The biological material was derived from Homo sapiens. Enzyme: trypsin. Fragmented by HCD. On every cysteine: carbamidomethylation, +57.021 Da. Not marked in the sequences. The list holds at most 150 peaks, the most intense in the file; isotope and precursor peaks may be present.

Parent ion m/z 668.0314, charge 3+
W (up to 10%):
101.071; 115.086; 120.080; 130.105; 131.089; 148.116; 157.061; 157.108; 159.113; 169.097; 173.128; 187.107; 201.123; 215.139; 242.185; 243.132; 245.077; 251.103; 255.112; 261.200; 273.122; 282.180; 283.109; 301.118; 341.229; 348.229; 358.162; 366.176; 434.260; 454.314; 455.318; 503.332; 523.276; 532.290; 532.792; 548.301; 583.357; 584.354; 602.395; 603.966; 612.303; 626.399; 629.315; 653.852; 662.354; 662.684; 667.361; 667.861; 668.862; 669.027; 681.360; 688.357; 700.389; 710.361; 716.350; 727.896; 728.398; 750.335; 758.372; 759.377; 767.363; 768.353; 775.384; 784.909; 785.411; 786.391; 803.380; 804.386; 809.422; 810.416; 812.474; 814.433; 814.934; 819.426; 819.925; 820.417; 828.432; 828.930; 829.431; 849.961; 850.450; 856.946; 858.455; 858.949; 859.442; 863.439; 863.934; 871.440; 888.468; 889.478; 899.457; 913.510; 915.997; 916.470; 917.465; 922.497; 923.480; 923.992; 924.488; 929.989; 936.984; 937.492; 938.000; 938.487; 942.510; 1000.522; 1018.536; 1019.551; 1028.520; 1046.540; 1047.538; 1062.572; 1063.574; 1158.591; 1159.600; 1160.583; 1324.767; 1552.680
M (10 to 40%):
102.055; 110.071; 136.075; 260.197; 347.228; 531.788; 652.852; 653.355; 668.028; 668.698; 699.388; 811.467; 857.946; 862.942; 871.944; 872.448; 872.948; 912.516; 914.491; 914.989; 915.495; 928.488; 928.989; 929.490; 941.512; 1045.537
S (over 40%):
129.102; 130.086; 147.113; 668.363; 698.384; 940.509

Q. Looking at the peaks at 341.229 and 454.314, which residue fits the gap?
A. The gap amounts to 113.085; the matching residue is leucine or isoleucine (L/I) at residue mass 113.084.

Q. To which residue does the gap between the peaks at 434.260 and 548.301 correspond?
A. For a gap of 114.041, the match is asparagine (N), with residue mass 114.043.

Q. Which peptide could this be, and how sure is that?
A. RAIIEDLEPRFNNSSLK
Posterior probability: 99%
Not ruled out: none close

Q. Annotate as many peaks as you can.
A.
ion	m/z
imm. E	102.055
imm. F	120.080
y1-H2O	129.102
y1-NH3	130.086
y1-H2O iso1	130.105
y1-NH3 iso1	131.089
y1	147.113
y1 iso1	148.116
int SL-CO	173.128
int SL	201.123
int IE-CO	215.139
y2-H2O	242.185
int IE	243.132
int ED	245.077
y2	260.197
y2 iso1	261.200
b3	341.229
y3	347.228
y3 iso1	348.229
int IED	358.162
y4	434.260
b4	454.314
b4 iso1	455.318
y9-NH3++	523.276
y9++	531.788
y9++ iso1	532.290
y9++ iso2	532.792
y5	548.301
b5	583.357
int PRFNN	629.315
y11++	652.852
y11++ iso1	653.355
y11++ iso2	653.852
y6	662.354
p+++	668.028
p+++ iso1	668.363
p+++ iso2	668.698
p+++ iso3	669.027
b6-NH3	681.360
b6	698.384
b6 iso1	699.388
b6 iso2	700.389
y12++	710.361
int PRFNNS	716.350
b12++	727.896
b13++	784.909
b13++ iso1	785.411
y7	809.422
b7	811.467
b7 iso1	812.474
b14-H2O++	819.426
b14-H2O++ iso1	819.925
b14++	828.432
b14++ iso1	828.930
b14++ iso2	829.431
b15-H2O++	862.942
b15-H2O++ iso1	863.439
b15-H2O++ iso2	863.934
b15++	871.944
b15++ iso1	872.448
b15++ iso2	872.948
a8	912.516
y16-H2O++	914.491
y16-H2O++ iso1	914.989
y16-H2O++ iso2	915.495
y16-H2O++ iso3	915.997
b8-H2O	922.497
y16++	923.480
b16++	928.488
b16++ iso1	928.989
b16++ iso2	929.490
b16++ iso3	929.989
b8	940.509
b8 iso1	941.512
b8 iso2	942.510
y9-NH3	1045.537
y9-NH3 iso1	1046.540
y9-NH3 iso2	1047.538
y9	1062.572
y9 iso1	1063.574

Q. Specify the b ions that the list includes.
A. b3, b4, b5, b6, b7, b8, b12, b13, b14, b15 and b16.

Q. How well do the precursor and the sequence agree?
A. We calculate m/z 668.0287, so the error is +4.0 ppm.

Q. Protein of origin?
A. Protein Hook homolog 3 (HOOK3, Q86VS8), residues 566 to 582.

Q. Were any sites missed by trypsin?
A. After R1 and R10; 2 in total.